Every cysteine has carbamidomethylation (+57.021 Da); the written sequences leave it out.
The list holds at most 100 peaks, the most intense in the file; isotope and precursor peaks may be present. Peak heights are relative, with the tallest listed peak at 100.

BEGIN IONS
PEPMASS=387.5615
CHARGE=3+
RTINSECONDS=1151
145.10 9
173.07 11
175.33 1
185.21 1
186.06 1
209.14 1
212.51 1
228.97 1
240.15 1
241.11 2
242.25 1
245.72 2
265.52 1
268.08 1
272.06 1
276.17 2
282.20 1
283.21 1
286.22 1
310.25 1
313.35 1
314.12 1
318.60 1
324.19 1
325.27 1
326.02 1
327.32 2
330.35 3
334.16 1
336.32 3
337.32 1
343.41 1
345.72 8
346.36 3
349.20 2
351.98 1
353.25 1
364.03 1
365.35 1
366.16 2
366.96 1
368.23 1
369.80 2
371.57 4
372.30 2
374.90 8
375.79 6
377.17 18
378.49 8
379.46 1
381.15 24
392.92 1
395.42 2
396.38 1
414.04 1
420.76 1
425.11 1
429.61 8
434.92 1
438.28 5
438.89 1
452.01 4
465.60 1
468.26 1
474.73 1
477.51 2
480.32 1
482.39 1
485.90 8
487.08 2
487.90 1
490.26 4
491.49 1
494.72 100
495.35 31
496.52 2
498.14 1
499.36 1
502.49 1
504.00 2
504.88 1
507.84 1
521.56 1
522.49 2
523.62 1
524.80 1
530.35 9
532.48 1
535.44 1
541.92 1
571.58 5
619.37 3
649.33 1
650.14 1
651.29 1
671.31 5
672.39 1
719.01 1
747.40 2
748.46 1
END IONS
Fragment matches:
  494.72 y8^2
  377.17 y3
  173.07 b2
  530.35 y9^2
  145.10 a2
  485.90 y8-18^2
  438.28 y7^2
  671.31 b6
  490.26 y4
  336.32 b6^2
  330.35 y8^3
  619.37 y5
  672.39 b6 isotope
Assignment: TALQKEITTR (confidence 99%)
Formula: C49H89N15O17
Theoretical neutral mass: 1159.6561 Da
Error: +5.7 ppm
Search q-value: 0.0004
Protein: Epithelial cell adhesion molecule (EPCAM, P16422)
Order taken from the database: Q4-K5, T8-R10

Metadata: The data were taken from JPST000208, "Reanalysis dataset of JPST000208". Organism of origin: Homo sapiens. Recorded for this sample: material: cultured cells; health: colorectal cancer; mixed cell lines: SW480 (non-metastatic) and SW620 (metastatic). Cleavage enzyme: trypsin. Measurements were performed with LTQ Orbitrap Velos as the instrument. Fragments were measured at unit resolution, so match them within 0.5 m/z.